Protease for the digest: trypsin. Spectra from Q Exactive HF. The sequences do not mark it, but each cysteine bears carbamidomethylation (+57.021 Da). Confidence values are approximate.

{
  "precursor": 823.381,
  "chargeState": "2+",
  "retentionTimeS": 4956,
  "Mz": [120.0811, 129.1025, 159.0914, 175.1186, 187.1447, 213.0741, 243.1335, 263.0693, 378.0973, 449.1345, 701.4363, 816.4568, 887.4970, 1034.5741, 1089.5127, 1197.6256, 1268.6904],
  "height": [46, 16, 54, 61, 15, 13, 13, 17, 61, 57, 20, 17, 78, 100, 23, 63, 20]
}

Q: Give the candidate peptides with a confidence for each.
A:
1) M[Oxidation]DDAYFADSAALLAR, probability 99%

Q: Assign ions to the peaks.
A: 175.1186 -> y1 | 701.4363 -> y7 | 816.4568 -> y8 | 887.4970 -> y9 | 1034.5741 -> y10 | 1197.6256 -> y11 | 263.0693 -> b2 | 378.0973 -> b3 | 449.1345 -> b4 | 120.0811 -> F immonium

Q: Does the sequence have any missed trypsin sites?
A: None.